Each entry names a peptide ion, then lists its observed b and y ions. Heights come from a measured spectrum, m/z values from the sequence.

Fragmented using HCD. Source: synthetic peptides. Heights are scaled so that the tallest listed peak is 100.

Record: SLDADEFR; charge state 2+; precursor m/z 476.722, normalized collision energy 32
-----
'175.119','9' <y1>
'201.123','22' <b2>
'316.150','8' <b3>
'319.151','1' <y5(2+)>
'322.187','11' <y2>
'451.230','19' <y3>
'566.257','14' <y4>
'637.294','31' <y5>
'752.321','100' <y6>
'865.405','1' <y7>
-----

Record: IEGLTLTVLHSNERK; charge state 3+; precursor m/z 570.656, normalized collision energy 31
-----
'147.113','2' <y1>
'243.134','30' <b2>
'300.155','15' <b3>
'303.214','3' <y2>
'385.699','3' <y6(2+)>
'413.239','1' <b4>
'432.257','1' <y3>
'442.241','3' <y7(2+)>
'491.775','4' <y8(2+)>
'514.287','1' <b5>
'542.299','13' <y9(2+)>
'546.299','2' <y4>
'598.841','13' <y10(2+)>
'633.331','15' <y5>
'649.365','34' <y11(2+)>
'705.907','6' <y12(2+)>
'734.418','100' <y13(2+)>
'770.390','21' <y6>
'798.939','42' <y14(2+)>
'883.474','15' <y7>
'982.543','8' <y8>
'1083.591','10' <y9>
'1196.675','3' <y10>
'1297.722','1' <y11>
-----

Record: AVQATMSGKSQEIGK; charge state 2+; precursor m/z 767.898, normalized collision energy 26
-----
'147.113','5' <y1>
'171.113','16' <b2>
'204.134','46' <y2>
'299.171','35' <b3>
'317.218','24' <y3>
'370.208','23' <b4>
'446.261','3' <y4>
'471.256','17' <b5>
'574.320','3' <y5>
'583.298','4' <y11(2+)>
'609.793','11' <b12(2+)>
'618.816','17' <y12(2+)>
'661.352','16' <y6>
'682.846','100' <y13(2+)>
'689.329','4' <b7>
'732.380','10' <y14(2+)>
'789.446','4' <y7>
'846.468','23' <y8>
'933.500','45' <y9>
'1064.541','36' <y10>
'1165.588','44' <y11>
'1218.578','25' <b12>
'1236.625','32' <y12>
'1331.662','24' <b13>
-----

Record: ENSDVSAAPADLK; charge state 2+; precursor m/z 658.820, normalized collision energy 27
-----
'147.113','3' <y1>
'244.093','12' <b2>
'260.197','9' <y2>
'331.125','4' <b3>
'375.224','3' <y3>
'386.714','1' <y8(2+)>
'436.248','1' <y9(2+)>
'446.152','10' <b4>
'446.261','2' <y4>
'537.277','1' <y11(2+)>
'543.314','55' <y5>
'545.220','8' <b5>
'594.299','1' <y12(2+)>
'614.351','30' <y6>
'632.252','2' <b6>
'685.388','30' <y7>
'703.289','1' <b7>
'772.420','100' <y8>
'774.326','2' <b8>
'871.488','19' <y9>
'986.515','9' <y10>
'1057.443','1' <b11>
'1073.547','16' <y11>
'1170.527','1' <b12>
'1187.590','1' <y12>
-----

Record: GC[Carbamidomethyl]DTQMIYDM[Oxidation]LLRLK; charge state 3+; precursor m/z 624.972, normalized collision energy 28
-----
'147.113','16' <y1>
'218.059','22' <b2>
'260.197','5' <y2>
'333.086','4' <b3>
'416.298','3' <y3>
'434.134','3' <b4>
'452.768','3' <y7(2+)>
'534.299','4' <y8(2+)>
'590.842','7' <y9(2+)>
'656.362','20' <y10(2+)>
'720.391','12' <y11(2+)>
'770.915','31' <y12(2+)>
'789.502','4' <y6>
'828.428','100' <y13(2+)>
'1067.592','8' <y8>
'1180.676','4' <y9>
-----

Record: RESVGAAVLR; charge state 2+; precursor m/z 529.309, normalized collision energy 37
-----
'175.119','100' <y1>
'265.140','1' <b5(2+)>
'286.151','7' <b2>
'288.203','6' <y2>
'300.659','3' <b6(2+)>
'336.177','5' <b7(2+)>
'373.183','3' <b3>
'385.711','1' <b8(2+)>
'387.271','2' <y3>
'458.309','4' <y4>
'472.251','3' <b4>
'586.367','21' <y6>
'600.310','19' <b6>
'671.347','55' <b7>
'685.436','11' <y7>
'770.416','46' <b8>
'772.468','38' <y8>
'883.500','23' <b9>
'901.510','32' <y9>
-----

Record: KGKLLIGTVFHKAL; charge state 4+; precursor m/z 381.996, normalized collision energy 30
-----
'132.102','32' <y1>
'186.124','29' <b2>
'203.139','13' <y2>
'234.650','14' <y4(2+)>
'270.697','8' <b5(2+)>
'308.184','25' <y5(2+)>
'314.219','21' <b3>
'327.239','3' <b6(2+)>
'331.234','65' <y3>
'357.719','32' <y6(2+)>
'406.274','2' <b8(2+)>
'408.242','17' <y7(2+)>
'427.303','21' <b4>
'436.753','100' <y8(2+)>
'466.294','6' <y13(3+)>
'468.293','72' <y4>
'493.295','30' <y9(2+)>
'540.387','28' <b5>
'549.837','5' <y10(2+)>
'597.872','3' <b11(2+)>
'606.379','4' <y11(2+)>
'615.361','61' <y5>
'653.471','3' <b6>
'710.492','2' <b7>
'714.430','15' <y6>
'811.540','5' <b8>
'815.477','5' <y7>
'872.499','27' <y8>
'910.608','2' <b9>
'985.583','5' <y9>
-----